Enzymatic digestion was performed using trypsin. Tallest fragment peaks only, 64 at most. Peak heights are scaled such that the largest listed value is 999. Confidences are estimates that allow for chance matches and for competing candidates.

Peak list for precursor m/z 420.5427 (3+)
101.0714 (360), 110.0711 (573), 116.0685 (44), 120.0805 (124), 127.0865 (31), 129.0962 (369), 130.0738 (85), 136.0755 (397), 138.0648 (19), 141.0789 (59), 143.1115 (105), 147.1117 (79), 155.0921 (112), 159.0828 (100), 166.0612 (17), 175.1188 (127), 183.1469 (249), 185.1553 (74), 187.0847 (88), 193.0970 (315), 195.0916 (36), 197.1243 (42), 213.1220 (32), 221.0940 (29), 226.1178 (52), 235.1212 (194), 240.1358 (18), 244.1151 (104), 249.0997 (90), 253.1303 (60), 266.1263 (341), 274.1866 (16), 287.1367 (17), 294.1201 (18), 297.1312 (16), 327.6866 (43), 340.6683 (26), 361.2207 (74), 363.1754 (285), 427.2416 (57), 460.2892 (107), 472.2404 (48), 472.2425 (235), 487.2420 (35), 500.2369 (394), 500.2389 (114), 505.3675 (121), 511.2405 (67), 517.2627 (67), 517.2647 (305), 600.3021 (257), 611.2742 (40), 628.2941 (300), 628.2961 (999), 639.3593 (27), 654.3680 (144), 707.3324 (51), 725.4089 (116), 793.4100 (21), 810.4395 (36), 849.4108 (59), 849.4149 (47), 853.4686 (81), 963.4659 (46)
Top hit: GYGEGAAGHVSVR (confidence 99%)
Molecular formula: C53H82N18O18
Calculated mass: 1258.6054 Da
Precursor error: +0.7 ppm
Intensity explained: 28%
Order taken from the database: G1-Y2, G3-E4, G5-A6, G8-H9
Identified fragments: 110.0711 H immonium; 136.0755 Y immonium; 266.1263 AGH internal; 193.0970 a2; 654.3680 y6; 175.1188 y1; 725.4089 y7; 460.2892 y4; 853.4686 y9; 361.2207 y3; 427.2416 y9^2; 327.6866 y6^2; 221.0940 b2; 274.1866 y2